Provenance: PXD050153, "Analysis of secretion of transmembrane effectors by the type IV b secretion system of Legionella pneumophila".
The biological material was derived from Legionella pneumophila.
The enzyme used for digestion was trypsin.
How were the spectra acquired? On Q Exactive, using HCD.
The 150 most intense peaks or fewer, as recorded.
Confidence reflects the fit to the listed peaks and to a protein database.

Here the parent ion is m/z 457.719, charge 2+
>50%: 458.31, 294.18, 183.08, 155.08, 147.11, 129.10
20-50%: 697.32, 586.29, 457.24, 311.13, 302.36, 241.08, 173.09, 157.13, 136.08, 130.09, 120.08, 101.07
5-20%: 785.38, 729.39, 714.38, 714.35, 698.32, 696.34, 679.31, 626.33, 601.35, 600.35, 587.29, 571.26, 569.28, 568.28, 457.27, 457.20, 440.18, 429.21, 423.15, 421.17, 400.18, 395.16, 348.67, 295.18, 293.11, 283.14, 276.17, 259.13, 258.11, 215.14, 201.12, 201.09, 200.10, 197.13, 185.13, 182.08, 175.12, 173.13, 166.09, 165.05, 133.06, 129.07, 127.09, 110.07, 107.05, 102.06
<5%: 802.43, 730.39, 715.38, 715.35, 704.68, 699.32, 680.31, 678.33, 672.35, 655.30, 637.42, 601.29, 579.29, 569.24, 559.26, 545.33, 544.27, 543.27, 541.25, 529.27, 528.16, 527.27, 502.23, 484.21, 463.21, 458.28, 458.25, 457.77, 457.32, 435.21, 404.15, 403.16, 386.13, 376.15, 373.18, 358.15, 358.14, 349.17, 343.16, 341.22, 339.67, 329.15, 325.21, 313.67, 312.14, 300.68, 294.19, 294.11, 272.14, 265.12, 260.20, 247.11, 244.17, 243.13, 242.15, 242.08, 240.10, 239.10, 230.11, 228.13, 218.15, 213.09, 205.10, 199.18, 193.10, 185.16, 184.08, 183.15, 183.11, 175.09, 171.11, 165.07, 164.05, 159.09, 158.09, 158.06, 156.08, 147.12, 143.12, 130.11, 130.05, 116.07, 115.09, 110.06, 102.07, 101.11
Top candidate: EAQEYFK
Reliability: near certain, 98%
Alternative assignments: -
Modified residues: none | Elemental formula: C42H59N9O14 | Theoretical neutral mass: 913.4181 Da | Share of listed intensity explained: 51% | Bond coverage: 5 of 6 | Source protein: Uncharacterized protein (Q9RDY7) | Position in protein: 250-256 | Protein's organism: Legionella pneumophila | Observed mass: 913.423 Da | Order not fixed by the main ion series: E4-Y5
Peak identities: 101.07 imm(Q); 101.11 imm(K); 102.06 a(1); 102.07 imm(Q) isotope; 120.08 imm(F); 129.10 y(1)-H2O; 130.09 y(1)-NH3; 130.11 y(1)-H2O isotope; 136.08 imm(Y); 147.11 y(1); 173.09 a(2); 183.08 b(2)-H2O; 184.08 b(2)-H2O isotope; 200.10 internal AQ; 201.09 b(2); 230.11 internal QE-CO; 240.10 internal QE-H2O; 258.11 internal QE; 265.12 internal EY-CO; 276.17 y(2)-H2O; 293.11 internal EY; 294.18 y(2); 295.18 y(2) isotope; 311.13 b(3)-H2O; 312.14 b(3)-H2O isotope; 329.15 b(3); 348.67 y(5)-H2O²⁺; 349.17 y(5)-H2O²⁺ isotope; 403.16 internal QEY-H2O; 421.17 internal QEY; 440.18 b(4)-H2O; 568.28 y(4)-H2O; 569.28 y(4)-H2O isotope; 586.29 y(4); 587.29 y(4) isotope; 696.34 y(5)-H2O; 697.32 y(5)-NH3; 698.32 y(5)-NH3 isotope; 714.35 y(5); 715.35 y(5) isotope; 785.38 y(6)